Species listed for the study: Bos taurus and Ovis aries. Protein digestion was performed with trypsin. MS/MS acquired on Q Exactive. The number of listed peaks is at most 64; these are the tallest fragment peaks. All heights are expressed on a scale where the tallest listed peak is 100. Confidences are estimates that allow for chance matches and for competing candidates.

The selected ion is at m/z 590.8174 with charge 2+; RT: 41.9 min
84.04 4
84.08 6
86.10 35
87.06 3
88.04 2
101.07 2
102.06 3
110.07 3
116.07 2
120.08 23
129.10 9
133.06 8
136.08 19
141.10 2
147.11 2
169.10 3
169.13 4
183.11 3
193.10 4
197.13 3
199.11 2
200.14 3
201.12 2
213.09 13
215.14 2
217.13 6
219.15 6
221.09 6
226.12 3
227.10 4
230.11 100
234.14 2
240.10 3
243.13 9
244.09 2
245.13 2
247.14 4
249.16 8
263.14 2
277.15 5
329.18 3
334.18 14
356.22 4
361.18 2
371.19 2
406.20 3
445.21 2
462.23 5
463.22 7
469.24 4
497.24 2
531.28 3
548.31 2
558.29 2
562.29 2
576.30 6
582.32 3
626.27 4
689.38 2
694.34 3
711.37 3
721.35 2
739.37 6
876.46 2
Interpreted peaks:
230.11: y2
86.10: immonium L/I
136.08: immonium Y
334.18: b3
213.09: y2-NH3
243.13: LE internal
133.06: y1
249.16: a2
463.22: GYLE internal
739.37: b6
221.09: GY internal
277.15: b2
169.13: VP-CO internal
84.04: immonium E-H2O
193.10: GY-CO internal
356.22: LEI internal
469.24: a4
329.18: y3
406.20: YLE internal
102.06: immonium E
87.06: immonium N
711.37: a6
197.13: VP internal
215.14: LE-CO internal
497.24: b4
721.35: b6-H2O
Ranked matches:
1. YLGYLEIVPN (99%)
Elemental formula: C57H85N11O16 | Theoretical neutral mass: 1179.6176 Da | Matched intensity: 66% | Cleavages seen: 7 of 9 | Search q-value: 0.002 | From protein: Alpha-S1-casein (CSN1S1, A0ABI0NRQ1) | Protein positions: 106-115 | Protein's organism: Bos taurus | Neutral mass: 1179.620 Da | Peptide ends: one end was not made by the enzyme | Residues whose order the peaks leave open: Y1-L2, L5-E6